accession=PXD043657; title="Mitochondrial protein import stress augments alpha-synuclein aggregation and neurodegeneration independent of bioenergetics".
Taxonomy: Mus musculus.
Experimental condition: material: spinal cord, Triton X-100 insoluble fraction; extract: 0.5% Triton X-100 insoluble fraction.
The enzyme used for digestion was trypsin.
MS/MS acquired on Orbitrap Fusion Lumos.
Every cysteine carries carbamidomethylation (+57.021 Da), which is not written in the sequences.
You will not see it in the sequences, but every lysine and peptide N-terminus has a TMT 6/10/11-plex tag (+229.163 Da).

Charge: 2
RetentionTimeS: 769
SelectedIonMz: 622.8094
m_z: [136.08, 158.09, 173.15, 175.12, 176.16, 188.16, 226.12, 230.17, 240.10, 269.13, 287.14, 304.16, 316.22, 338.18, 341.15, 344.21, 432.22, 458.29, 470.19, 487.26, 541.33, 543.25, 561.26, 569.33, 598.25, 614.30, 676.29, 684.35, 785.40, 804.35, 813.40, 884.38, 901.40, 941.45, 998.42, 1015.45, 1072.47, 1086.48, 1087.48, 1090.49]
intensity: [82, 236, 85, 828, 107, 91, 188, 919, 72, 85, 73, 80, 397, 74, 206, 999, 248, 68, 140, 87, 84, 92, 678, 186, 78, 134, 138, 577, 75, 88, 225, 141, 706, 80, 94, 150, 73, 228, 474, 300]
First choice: NPQDEQER, probability 99%
Mods: only the fixed ones
Elemental formula: C47[13C]4H82N15[15N]O20
Monoisotopic mass: 1243.5996 Da
Mass error: +3.7 ppm
Explained intensity: 79%
Bonds covered: 7 of 7
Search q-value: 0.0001
Protein match: Isoform 3 of Ankyrin-2 (Ank2, Q8C8R3-3)
Protein positions: 605-612
Assigned peaks: 158.09 y(1)-NH3, 175.12 y(1), 226.12 int PQ, 230.17 intact tag, 287.14 y(2)-NH3, 304.16 y(2), 316.22 a(1), 341.15 int PQD, 344.21 b(1), 432.22 y(3), 470.19 int PQDE, 541.33 a(3), 543.25 y(4)-H2O, 561.26 y(4), 569.33 b(3), 598.25 int PQDEQ, 614.30 p-NH3++, 676.29 y(5), 684.35 b(4), 785.40 a(5), 804.35 y(6), 813.40 b(5), 884.38 y(7)-NH3, 901.40 y(7), 941.45 b(6)